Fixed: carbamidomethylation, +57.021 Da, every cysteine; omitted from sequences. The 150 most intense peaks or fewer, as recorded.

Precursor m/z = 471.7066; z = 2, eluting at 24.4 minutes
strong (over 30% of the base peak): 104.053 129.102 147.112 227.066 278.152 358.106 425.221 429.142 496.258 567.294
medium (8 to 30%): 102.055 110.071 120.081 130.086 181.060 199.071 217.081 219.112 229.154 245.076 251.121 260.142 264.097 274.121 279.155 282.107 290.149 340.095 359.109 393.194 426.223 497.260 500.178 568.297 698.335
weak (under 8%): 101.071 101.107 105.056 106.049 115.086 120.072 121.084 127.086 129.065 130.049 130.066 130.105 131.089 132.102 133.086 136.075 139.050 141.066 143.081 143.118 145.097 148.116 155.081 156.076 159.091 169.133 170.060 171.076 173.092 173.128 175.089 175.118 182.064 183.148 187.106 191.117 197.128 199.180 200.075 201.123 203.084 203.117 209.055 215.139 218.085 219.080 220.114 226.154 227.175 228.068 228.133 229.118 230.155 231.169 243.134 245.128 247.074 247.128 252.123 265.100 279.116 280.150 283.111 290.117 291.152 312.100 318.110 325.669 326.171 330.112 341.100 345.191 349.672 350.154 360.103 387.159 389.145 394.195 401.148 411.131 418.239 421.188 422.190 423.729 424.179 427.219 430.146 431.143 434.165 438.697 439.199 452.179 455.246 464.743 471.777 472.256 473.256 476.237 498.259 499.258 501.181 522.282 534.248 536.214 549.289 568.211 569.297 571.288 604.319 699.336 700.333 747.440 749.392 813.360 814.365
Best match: EDMAAFMK
Est. probability: 99%
Monoisotopic mass: 941.3987 Da
Share of listed intensity explained: 74%
Backbone bonds with an ion: 7 of 7
Source protein: 14-3-3 protein sigma (SFN, P31947)
Position in protein: 20-27
Taxon: Homo sapiens
Neutral mass: 941.399 Da
Fragment matches: y1 +K 147.112, y2 +M 278.152, y3 +F 425.221, y4 +A 496.258, y5 +A 567.294, y6 +M 698.335, y6++ 349.672, y7 +D 813.360, b2 +ED 245.076, y1-H2O 129.102, y1-NH3 130.086, y2-H2O 260.142, b2-H2O 227.066, b3-H2O 358.106, b4-H2O 429.142, b5-H2O 500.178, a1 102.055, a2 217.081, AA-CO internal 115.086, AA internal 143.081, MA-CO internal 175.089, AF-CO internal 191.117, MA internal 203.084, DM-CO internal 219.080, AF internal 219.112, DM internal 247.074, FM-CO internal 251.121, MAA internal 274.121, FM internal 279.116, AAF internal 290.149, DMA internal 318.110, AFM internal 350.154, DMAA internal 389.145, MAAF internal 421.188, imm(K) 101.107, imm(M) 104.053, imm(F) 120.081, imm(M) 13C 105.056, imm(F) 13C 121.084, y1-NH3 13C 131.089, y1 13C 148.116, a2 13C 218.085, AF internal 13C 220.114, b2-H2O 13C 228.068, FM-CO internal 13C 252.123, y2 13C 279.155, AAF internal 13C 291.152, b3-H2O 13C 359.109, MAAF internal 13C 422.190, y3 13C 426.223, b4-H2O 13C 430.146, y4 13C 497.260, y4 13C2 498.259, y4 13C3 499.258, b5-H2O 13C 501.181, y5 13C 568.297, y5 13C2 569.297, y6 13C 699.336, y7 13C 814.365

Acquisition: Taxonomy: Homo sapiens. Fragmentation mode: HCD.